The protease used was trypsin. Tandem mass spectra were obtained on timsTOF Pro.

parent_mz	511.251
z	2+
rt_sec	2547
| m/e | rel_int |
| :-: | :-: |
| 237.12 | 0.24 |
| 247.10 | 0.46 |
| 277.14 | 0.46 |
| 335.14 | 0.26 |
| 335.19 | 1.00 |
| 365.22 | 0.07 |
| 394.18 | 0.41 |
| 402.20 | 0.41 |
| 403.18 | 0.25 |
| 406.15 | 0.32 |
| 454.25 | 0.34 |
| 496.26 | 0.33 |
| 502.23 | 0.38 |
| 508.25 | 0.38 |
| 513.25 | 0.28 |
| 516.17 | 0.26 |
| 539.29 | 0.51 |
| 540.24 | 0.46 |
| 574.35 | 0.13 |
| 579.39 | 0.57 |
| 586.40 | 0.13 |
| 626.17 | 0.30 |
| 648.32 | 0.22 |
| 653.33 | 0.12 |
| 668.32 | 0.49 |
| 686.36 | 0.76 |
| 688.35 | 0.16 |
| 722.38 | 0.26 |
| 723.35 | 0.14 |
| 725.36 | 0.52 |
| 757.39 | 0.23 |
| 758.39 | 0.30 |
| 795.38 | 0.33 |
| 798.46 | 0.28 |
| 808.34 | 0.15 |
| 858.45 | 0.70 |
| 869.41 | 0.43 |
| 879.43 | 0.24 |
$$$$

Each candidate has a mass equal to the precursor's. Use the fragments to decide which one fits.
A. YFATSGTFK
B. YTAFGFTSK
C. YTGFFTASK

YTAFGFTSK (B). Match counts for b and y ions: 2 for A, 6 for B and 2 for C.

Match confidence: confident, 99%
Ions assigned: 335.19 -> y3; 539.29 -> y5; 686.36 -> y6; 757.39 -> y7; 858.45 -> y8; 540.24 -> b5; 247.10 -> b2-H2O; 237.12 -> a2